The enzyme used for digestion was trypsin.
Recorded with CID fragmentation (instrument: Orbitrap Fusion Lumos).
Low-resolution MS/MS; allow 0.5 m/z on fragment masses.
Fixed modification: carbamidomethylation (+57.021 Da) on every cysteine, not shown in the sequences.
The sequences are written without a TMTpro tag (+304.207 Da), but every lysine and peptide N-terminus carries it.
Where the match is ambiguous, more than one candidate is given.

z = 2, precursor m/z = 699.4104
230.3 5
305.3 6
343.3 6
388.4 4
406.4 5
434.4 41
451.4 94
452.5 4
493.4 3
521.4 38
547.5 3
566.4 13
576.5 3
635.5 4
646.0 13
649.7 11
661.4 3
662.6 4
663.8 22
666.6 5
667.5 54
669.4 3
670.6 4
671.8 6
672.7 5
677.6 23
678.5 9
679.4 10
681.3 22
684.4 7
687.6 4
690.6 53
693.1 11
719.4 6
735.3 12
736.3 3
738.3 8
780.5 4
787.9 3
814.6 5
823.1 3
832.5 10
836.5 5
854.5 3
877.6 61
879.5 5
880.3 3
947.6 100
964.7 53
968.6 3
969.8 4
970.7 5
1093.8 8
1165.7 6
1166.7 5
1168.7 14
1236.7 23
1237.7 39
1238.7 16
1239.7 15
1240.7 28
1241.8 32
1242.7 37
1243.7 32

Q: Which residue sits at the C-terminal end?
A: That is lysine (K).

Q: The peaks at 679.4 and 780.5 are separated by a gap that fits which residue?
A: The distance between the peaks is 101.1, which fits the residue mass of threonine (T), 101.0.

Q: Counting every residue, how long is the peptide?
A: The peptide has 7 residues.

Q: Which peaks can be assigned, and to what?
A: 451.4 (y1 +K), 566.4 (y2 +D), 679.4 (y3 +L), 780.5 (y4 +T), 877.6 (y5 +P), 964.7 (y6 +S), 434.4 (b1 +E), 521.4 (b2 +S), 719.4 (b4 +PT), 832.5 (b5 +L), 947.6 (b6 +D), 662.6 (y3-NH3), 814.6 (b5-H2O), 406.4 (a1), 493.4 (a2), 690.6 (parent-H2O^2), 452.5 (y1 M+1)

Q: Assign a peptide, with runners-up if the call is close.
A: ESPTLDK - 99%